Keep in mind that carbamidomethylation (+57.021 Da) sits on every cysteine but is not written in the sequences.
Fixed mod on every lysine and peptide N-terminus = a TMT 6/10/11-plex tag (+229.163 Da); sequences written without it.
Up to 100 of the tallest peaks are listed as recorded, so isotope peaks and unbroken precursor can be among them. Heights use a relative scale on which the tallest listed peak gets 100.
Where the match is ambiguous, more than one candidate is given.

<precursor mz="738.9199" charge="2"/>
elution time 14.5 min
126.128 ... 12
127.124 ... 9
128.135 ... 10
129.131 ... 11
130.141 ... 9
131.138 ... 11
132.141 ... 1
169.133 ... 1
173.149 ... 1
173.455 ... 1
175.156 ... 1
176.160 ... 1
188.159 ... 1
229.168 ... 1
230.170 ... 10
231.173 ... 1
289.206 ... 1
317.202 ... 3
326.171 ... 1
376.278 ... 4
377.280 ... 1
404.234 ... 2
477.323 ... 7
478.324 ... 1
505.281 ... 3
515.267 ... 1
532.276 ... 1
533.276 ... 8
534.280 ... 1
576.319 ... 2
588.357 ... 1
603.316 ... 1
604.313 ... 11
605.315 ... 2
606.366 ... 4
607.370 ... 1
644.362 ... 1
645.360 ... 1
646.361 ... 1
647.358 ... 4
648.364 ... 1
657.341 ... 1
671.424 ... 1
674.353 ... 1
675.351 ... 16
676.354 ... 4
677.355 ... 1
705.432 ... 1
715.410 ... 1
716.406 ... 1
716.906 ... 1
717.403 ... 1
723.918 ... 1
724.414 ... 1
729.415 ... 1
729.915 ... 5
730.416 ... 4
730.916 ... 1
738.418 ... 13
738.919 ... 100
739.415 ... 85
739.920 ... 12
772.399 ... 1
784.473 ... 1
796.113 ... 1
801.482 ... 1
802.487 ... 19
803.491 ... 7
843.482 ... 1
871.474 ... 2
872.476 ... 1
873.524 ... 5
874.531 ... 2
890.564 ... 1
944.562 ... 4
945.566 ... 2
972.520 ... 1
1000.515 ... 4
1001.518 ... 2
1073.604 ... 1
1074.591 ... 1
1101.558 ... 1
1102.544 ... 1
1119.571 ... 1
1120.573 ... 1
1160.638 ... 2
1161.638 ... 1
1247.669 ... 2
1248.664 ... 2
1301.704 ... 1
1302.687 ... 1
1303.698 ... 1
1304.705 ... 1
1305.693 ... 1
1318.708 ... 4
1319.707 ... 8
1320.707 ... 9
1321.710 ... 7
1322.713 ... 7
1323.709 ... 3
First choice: SSEAAPVETK
Probability correct: 99%
Mods: only the fixed ones; Cleavages seen: 9 of 9
Peak identities: 376.278: y1, 477.323: y2, 606.366: y3, 705.432: y4, 802.487: y5, 873.524: y6, 944.562: y7, 1073.604: y8, 1160.638: y9, 317.202: b1, 404.234: b2, 533.276: b3, 604.313: b4, 675.351: b5, 772.399: b6, 871.474: b7, 1000.515: b8, 1101.558: b9, 588.357: y3-H2O, 784.473: y5-H2O, 515.267: b3-H2O, 657.341: b5-H2O, 289.206: a1, 505.281: a3, 576.319: a4, 647.358: a5, 843.482: a7, 972.520: a8, 729.915: precursor-H2O(2+), 738.919: precursor(2+), 326.171: internal PVE, 230.170: cleaved tag, 126.128: reporter, 127.124: reporter, 128.135: reporter, 129.131: reporter, 130.141: reporter, 131.138: reporter, 132.141: reporter 13C, 231.173: cleaved tag 13C, 377.280: y1 13C, 478.324: y2 13C, 534.280: b3 13C, 605.315: b4 13C, 607.370: y3 13C, 648.364: a5 13C, 676.354: b5 13C, 677.355: b5 13C2, 730.416: precursor-H2O(2+) 13C, 730.916: precursor-H2O(2+) 13C2, 739.415: precursor(2+) 13C, 739.920: precursor(2+) 13C2, 803.491: y5 13C, 872.476: b7 13C, 874.531: y6 13C, 945.566: y7 13C, 1001.518: b8 13C, 1161.638: y9 13C

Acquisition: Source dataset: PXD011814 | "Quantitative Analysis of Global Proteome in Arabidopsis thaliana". Species of origin: Arabidopsis thaliana. Sample conditions: material: seedling. Proteins were subjected to digestion with trypsin. Instrument and fragmentation method: Q Exactive, HCD.